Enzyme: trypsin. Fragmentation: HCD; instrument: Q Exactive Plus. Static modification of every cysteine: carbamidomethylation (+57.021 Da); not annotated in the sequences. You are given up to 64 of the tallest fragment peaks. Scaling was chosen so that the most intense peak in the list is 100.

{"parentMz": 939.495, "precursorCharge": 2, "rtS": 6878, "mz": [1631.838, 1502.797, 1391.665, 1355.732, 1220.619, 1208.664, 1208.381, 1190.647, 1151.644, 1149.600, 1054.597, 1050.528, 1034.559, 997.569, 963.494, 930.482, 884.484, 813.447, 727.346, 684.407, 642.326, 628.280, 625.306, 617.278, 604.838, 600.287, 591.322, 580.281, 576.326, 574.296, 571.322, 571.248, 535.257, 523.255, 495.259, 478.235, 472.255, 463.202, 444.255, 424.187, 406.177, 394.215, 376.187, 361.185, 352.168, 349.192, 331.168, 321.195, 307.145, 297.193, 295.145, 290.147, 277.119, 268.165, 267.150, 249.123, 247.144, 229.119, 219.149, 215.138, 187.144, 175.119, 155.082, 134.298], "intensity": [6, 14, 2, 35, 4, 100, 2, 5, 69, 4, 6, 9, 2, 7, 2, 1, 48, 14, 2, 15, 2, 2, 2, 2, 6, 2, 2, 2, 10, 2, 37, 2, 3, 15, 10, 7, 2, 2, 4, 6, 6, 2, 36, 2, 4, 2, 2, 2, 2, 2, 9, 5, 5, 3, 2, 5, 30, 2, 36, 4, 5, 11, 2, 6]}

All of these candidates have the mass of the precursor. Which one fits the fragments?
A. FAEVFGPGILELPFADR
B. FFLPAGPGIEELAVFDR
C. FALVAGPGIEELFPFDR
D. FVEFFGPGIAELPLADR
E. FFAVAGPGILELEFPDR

The answer is D. b and y ions matched in the spectrum: 3 for A, 4 for B, 2 for C, 20 for D and 3 for E.

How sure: very high, 99%
Explained peaks: 175.12: y1, 290.15: y2, 361.19: y3, 571.32: y5, 684.41: y6, 813.45: y7, 884.48: y8, 997.57: y9, 1054.60: y10, 1151.64: y11, 576.33: y11(2+), 1208.66: y12, 604.84: y12(2+), 1355.73: y13, 1502.80: y14, 1631.84: y15, 247.14: b2, 376.19: b3, 523.26: b4, 727.35: b6, 1190.65: y12-H2O, 219.15: a2, 495.26: a4, 930.48: prec-H2O(2+), 155.08: int. GP, 229.12: int. VE, 249.12: int. EF-CO, 267.15: int. FF-CO, 268.17: int. PGI, 277.12: int. EF, 295.15: int. FF, 352.17: int. FFG, 406.18: int. EFF-H2O, 424.19: int. EFF